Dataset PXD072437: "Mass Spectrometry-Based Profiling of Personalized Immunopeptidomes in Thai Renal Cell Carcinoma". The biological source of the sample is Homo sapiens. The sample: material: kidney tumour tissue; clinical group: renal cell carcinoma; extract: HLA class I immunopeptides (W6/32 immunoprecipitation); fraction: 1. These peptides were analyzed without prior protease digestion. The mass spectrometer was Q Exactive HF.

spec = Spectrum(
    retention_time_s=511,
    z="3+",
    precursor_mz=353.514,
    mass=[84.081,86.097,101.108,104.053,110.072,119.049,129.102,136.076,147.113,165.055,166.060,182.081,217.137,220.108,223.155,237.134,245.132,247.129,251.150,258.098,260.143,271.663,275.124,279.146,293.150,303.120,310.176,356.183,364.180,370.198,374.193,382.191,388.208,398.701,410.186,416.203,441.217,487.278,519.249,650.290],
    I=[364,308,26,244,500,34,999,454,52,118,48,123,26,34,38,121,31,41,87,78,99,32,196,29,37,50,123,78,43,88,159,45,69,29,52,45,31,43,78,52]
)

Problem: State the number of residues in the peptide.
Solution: Its length is 8 residues.

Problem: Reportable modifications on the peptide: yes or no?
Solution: No modifications to list.

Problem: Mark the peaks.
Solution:
- 84.081: imm K-NH3
- 86.097: imm L/I
- 101.108: imm K
- 104.053: imm M
- 110.072: imm H
- 136.076: imm Y
- 182.081: y1
- 217.137: int. LM-CO
- 223.155: int. HL-CO
- 237.134: b2
- 245.132: int. LM
- 247.129: int. HH-CO
- 251.150: int. HL
- 260.143: int. MK
- 275.124: int. HH
- 293.150: y2-NH3
- 310.176: y2
- 356.183: b3-H2O
- 374.193: b3
- 382.191: int. HLM
- 388.208: int. HHL
- 441.217: y3
- 487.278: b4
- 519.249: int. HHLM

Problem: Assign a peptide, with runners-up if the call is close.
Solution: VHHLMMKY (99%)

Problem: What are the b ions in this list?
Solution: b2, b3 and b4.

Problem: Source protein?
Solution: Carboxymethylenebutenolidase homolog (CMBL, Q96DG6), residues 138 to 145.

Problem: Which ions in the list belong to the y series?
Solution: y1, y2 and y3.

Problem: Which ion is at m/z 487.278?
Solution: m/z 487.278 corresponds to b4, i.e. the first 4 residues (VHHL), charge 1+.